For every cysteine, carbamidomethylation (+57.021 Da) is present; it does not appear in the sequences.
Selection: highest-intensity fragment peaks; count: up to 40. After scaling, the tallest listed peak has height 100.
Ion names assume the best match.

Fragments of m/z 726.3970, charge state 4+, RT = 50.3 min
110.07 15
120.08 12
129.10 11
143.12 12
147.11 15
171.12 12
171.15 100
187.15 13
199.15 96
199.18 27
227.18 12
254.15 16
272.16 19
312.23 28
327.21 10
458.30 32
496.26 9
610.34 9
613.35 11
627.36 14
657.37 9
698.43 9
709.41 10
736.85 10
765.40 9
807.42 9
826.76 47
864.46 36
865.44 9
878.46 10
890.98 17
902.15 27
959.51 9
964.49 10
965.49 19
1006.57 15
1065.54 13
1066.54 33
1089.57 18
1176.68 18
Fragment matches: [(147.11, "y(1) +K"), (458.30, "y(4) +PTI"), (1006.57, "y(9)"), (1176.68, "y(11) +GL"), (657.37, "y(12)^2 +H"), (890.98, "y(17)^2"), (959.51, "y(18)^2 +H"), (1089.57, "y(20)^2 +PY"), (826.76, "y(23)^3 +GQD"), (864.46, "y(24)^3 +L"), (902.15, "y(25)^3 +I"), (199.15, "b(2) +VV"), (312.23, "b(3) +I"), (129.10, "y(1)-18"), (171.15, "a(2)"), (143.12, "LG-28 internal"), (171.12, "LG internal"), (199.18, "IL-28 internal"), (227.18, "IL internal"), (110.07, "imm(H)"), (120.08, "imm(F)")]
Best candidate: VVILGQDPYHGPNQAHGLSFSVQPTIK
Posterior probability: 0.90
PTMs: none; Elemental formula: C132H204N36O38; Matched intensity: 70%; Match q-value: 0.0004; From protein: Uracil-DNA glycosylase (ung, A0AAW8R5V3); Taxon: Carnobacterium divergens

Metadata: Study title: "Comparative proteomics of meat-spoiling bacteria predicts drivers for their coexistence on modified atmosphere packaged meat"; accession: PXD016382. The sample: material: bacterial cells; medium: meat simulation medium; time: exponential growth phase. Digested with trypsin. Note that the data were acquired on Q Exactive HF-X with HCD fragmentation.